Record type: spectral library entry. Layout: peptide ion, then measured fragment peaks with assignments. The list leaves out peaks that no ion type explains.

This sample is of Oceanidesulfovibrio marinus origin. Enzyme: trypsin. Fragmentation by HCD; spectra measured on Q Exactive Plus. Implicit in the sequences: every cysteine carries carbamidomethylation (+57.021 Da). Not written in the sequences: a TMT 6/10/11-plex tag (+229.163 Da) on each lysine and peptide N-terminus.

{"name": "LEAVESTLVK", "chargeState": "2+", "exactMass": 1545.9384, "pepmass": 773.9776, "moz": [230.170, 315.259, 343.253, 376.275, 444.300, 472.296, 475.343, 543.334, 588.427, 614.406, 642.401, 689.474, 764.972, 771.444, 776.507, 858.475, 905.550, 941.516, 959.523, 1004.616, 1054.599, 1072.610, 1075.653, 1171.675, 1204.701], "int": [93, 21, 49, 100, 7, 59, 32, 39, 17, 7, 38, 16, 28, 30, 33, 13, 31, 9, 10, 21, 7, 13, 25, 24, 27], "ann": ["tag ion", "a1", "b1", "y1", "a2", "b2", "y2", "b3", "y3", "a4", "b4", "y4", "precursor-H2O²⁺", "b5", "y5", "b6", "y6", "b7-H2O", "b7", "y7", "b8-H2O", "b8", "y8", "b9", "y9"]}
How sure: 0.99

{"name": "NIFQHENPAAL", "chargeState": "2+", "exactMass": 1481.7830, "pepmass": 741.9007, "moz": [110.071, 120.081, 141.102, 169.097, 203.139, 212.103, 230.170, 240.134, 244.092, 267.108, 283.139, 344.213, 354.177, 363.140, 371.228, 381.151, 429.302, 435.244, 457.296, 485.270, 499.766, 547.782, 548.276, 556.787, 596.803, 604.365, 605.314, 631.826, 632.319, 640.832, 667.838, 676.350, 704.429, 732.424, 841.489, 869.483, 998.525, 1084.574, 1112.567], "int": [24, 4, 6, 19, 4, 9, 13, 16, 3, 3, 6, 6, 5, 2, 24, 5, 3, 18, 10, 2, 43, 6, 11, 100, 4, 10, 35, 2, 13, 27, 3, 11, 3, 29, 3, 10, 12, 2, 13], "ann": ["imm H", "imm F", "int(PA-CO)", "int(PA)", "y2", "int(NP)", "tag ion", "int(PAA)", "int(EN)", "int(HE)", "int(NPA)", "b1", "int(NPAA)", "int(HEN-H2O)", "y4", "int(HEN)", "a2", "b5²⁺", "b2", "y5", "b6²⁺", "b7-H2O²⁺", "b7-NH3²⁺", "b7²⁺", "b8-NH3²⁺", "b3", "b8²⁺", "b9-H2O²⁺", "b9-NH3²⁺", "b9²⁺", "b10-NH3²⁺", "b10²⁺", "a4", "b4", "a5", "b5", "b6", "a7", "b7"]}
How sure: 0.99

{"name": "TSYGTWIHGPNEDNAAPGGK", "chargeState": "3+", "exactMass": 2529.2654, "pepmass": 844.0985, "moz": [110.071, 159.091, 195.087, 230.170, 294.189, 331.217, 341.145, 376.274, 418.250, 433.296, 581.312, 587.371, 588.306, 616.816, 649.829, 658.408, 678.340, 722.365, 722.864, 729.446, 738.356, 739.383, 746.871, 786.888, 826.469, 838.093, 838.422, 897.467, 901.420, 925.461, 936.939, 963.944, 972.458, 1010.550, 1038.545, 1087.559, 1147.607, 1175.603, 1232.632, 1298.652, 1355.674], "int": [29, 8, 3, 13, 2, 5, 2, 6, 4, 4, 2, 100, 12, 10, 2, 23, 7, 4, 5, 8, 3, 8, 18, 5, 14, 7, 19, 3, 10, 17, 15, 3, 20, 2, 25, 2, 3, 14, 3, 5, 10], "ann": ["imm H", "imm W", "int(HG)", "tag ion", "y4²⁺", "b1", "int(PNE)", "y1", "b2", "y2", "b3", "y4", "b8²⁺", "b9²⁺", "y11²⁺", "y5", "y12²⁺", "b11²⁺", "b11²⁺+i", "y6", "y13-NH3²⁺", "b5", "y13²⁺", "b12²⁺", "y7-NH3", "precursor-H2O³⁺", "precursor-NH3³⁺", "a6", "b14²⁺", "b6", "b15²⁺", "b16-NH3²⁺", "b16²⁺", "a7", "b7", "y9", "a8", "b8", "b9", "y11", "y12"]}
How sure: 0.99

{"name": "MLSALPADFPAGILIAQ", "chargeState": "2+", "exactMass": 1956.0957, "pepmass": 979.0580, "moz": [120.081, 147.076, 218.113, 226.118, 230.170, 284.123, 284.196, 331.196, 339.202, 373.186, 431.191, 444.280, 452.285, 565.368, 632.363, 717.454, 745.446, 913.532, 1028.563, 1175.631, 1400.740], "int": [32, 25, 31, 93, 11, 29, 6, 7, 25, 7, 10, 6, 18, 5, 24, 5, 100, 11, 45, 74, 8], "ann": ["imm F", "y1", "y2", "int(PAG)", "tag ion", "int(PAD)", "int(GIL)", "y3", "int(PAGI)", "int(FPAG)", "int(PADF)", "y4", "int(PAGIL)", "int(PAGILI)", "b4", "a5", "b5", "b7", "b8", "b9", "b12"]}
How sure: 0.99

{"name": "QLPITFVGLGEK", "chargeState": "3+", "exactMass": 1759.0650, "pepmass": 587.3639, "moz": [102.055, 120.081, 143.118, 171.113, 183.149, 187.071, 211.144, 219.149, 221.128, 230.170, 244.156, 247.144, 249.123, 304.165, 358.229, 376.275, 471.313, 487.306, 505.316, 545.312, 562.340, 657.414, 675.424, 681.449, 732.445, 764.487, 782.497, 831.514, 911.555, 929.566, 1028.636, 1085.654], "int": [6, 100, 10, 6, 14, 3, 8, 6, 4, 24, 4, 4, 4, 5, 8, 56, 35, 7, 23, 3, 90, 3, 12, 15, 44, 30, 29, 4, 4, 18, 3, 12], "ann": ["imm E", "imm F", "int(GL-CO)", "int(GL)", "int(LP-CO)", "int(GE)", "int(LP)", "int(FV-CO)", "int(TF-CO)", "tag ion", "y2-H2O²⁺", "int(FV)", "int(TF)", "int(FVG)", "b1", "y1", "b2", "y2-H2O", "y2", "y3-NH3", "y3", "y4-H2O", "y4", "b4", "y5", "b5-H2O", "b5", "y6", "b6-H2O", "b6", "b7", "b8"]}
How sure: 0.99